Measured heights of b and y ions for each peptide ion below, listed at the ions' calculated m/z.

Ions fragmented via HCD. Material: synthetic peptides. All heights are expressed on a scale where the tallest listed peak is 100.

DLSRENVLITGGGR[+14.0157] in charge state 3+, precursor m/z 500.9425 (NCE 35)
189.1346 7 y1
229.1183 4 b2
231.1270 3 y5 2+
303.1775 10 y3
358.1721 3 b6 2+
360.1990 52 y4
407.7063 6 b7 2+
461.2467 100 y5
472.2514 3 b4
574.3307 65 y6
601.2940 4 b5
636.8546 9 y12 2+
687.4148 8 y7
715.3369 49 b6
814.4053 79 b7
927.4894 49 b8
1040.5735 5 b9

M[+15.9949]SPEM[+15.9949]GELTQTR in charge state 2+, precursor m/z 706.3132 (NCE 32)
175.1190 7 y1
235.0747 23 b2
276.1666 8 y2
332.1275 2 b3
404.2252 10 y3
461.1701 5 b4
476.2318 3 y8 2+
505.2729 19 y4
540.7531 2 y9 2+
589.2795 100 y10 2+
608.2054 1 b5
618.3569 23 y5
632.7955 7 y11 2+
747.3995 7 y6
804.4210 45 y7
951.4564 24 y8
1080.4990 11 y9
1177.5518 25 y10
1264.5837 3 y11

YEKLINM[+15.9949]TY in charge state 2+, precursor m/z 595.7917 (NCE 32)
182.0812 98 y1
283.1288 68 y2
293.1132 79 b2
381.2133 12 b6 2+
421.2082 29 b3
430.1642 11 y3
454.7310 20 b7 2+
505.2548 4 b8 2+
534.2922 100 b4
544.2072 21 y4
647.3763 48 b5
657.2913 4 y5
761.4192 32 b6
898.4703 46 y7
908.4546 14 b7
1009.5023 14 b8
1027.5128 14 y8

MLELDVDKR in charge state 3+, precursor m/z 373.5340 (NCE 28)
175.1190 26 y1
209.6241 2 y3 2+
245.1318 11 b2
259.1583 27 y4 2+
303.2139 99 y2
316.6718 23 y5 2+
373.2138 100 y6 2+
418.2408 38 y3
437.7351 36 y7 2+
487.2585 10 b4
494.2771 54 y8 2+
517.3093 41 y4
632.3362 94 y5
745.4203 71 y6
874.4629 22 y7

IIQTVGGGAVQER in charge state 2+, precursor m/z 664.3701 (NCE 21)
175.1190 2 y1
227.1754 12 b2
304.1616 4 y2
355.2340 22 b3
432.2201 8 y3
436.7329 1 y9 2+
456.2816 16 b4
531.2885 6 y4
551.2860 45 y11 2+
555.3501 23 b5
602.3256 4 y5
607.8280 4 y12 2+
612.3715 6 b6
659.3471 8 y6
669.3930 2 b7
716.3686 17 y7
726.4145 1 b8
773.3900 100 y8
797.4516 2 b9
872.4584 12 y9
896.5200 2 b10
973.5061 16 y10
1101.5647 7 y11

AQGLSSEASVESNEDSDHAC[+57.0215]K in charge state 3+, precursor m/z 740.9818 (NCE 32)
147.1128 9 y1
200.1030 95 b2
257.1244 100 b3
307.1435 26 y2
370.2085 10 b4
378.1806 22 y3
457.2405 3 b5
515.2395 33 y4
581.7251 18 y10 2+
630.2664 11 y5
646.2464 12 y11 2+
695.7806 10 y12 2+
717.2985 35 y6
739.2966 27 y13 2+
774.8152 28 y14 2+
831.3843 3 b9
832.3254 36 y7
839.3365 14 y15 2+
882.8525 25 y16 2+
926.3685 60 y17 2+
961.3680 25 y8
982.9105 4 y18 2+
1011.4213 66 y19 2+
1075.4109 34 y9
1162.4430 83 y10
1291.4856 81 y11
1390.5540 27 y12
1477.5859 35 y13
1548.6230 16 y14

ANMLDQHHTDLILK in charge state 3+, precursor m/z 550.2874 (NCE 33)
147.1128 68 y1
186.0873 100 b2
260.1969 73 y2
317.1278 16 b3
373.2809 12 y3
420.2529 8 y7 2+
486.3650 20 y4
488.7823 25 y8 2+
552.8116 14 y9 2+
582.2485 11 b10 2+
610.3251 74 y10 2+
638.7906 9 b11 2+
666.8671 67 y11 2+
702.4396 31 y6
732.3874 58 y12 2+
789.4089 10 y13 2+
839.4985 30 y7
976.5574 15 y8
1219.6429 6 y10

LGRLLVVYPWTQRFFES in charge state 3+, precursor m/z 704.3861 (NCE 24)
106.0499 8 y1
235.0925 10 y2
326.7289 1 b6 2+
376.2631 10 b7 2+
382.1609 5 y3
457.7220 3 y7 2+
457.7947 22 b8 2+
506.3211 14 b9 2+
529.2293 1 y4
553.3820 1 b5
599.2880 100 y9 2+
649.8846 5 b11 2+
652.4504 9 b6
680.8196 26 y10 2+
751.5189 41 b7
791.9645 10 b13 2+
813.3890 8 y6
865.4987 18 b14 2+
914.4366 11 y7
914.5822 63 b8
939.0329 31 b15 2+
1003.5542 15 b16 2+
1100.5160 9 y8
1197.5687 32 y9
1360.6321 3 y10

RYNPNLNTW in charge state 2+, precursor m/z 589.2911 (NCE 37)
205.0972 92 y1
306.1448 26 y2
320.1717 15 b2
379.7008 16 b6 2+
434.2146 88 b3
531.2674 9 b4
645.3104 100 b5
758.3944 31 b6
858.4105 9 y7
872.4373 67 b7
973.4850 15 b8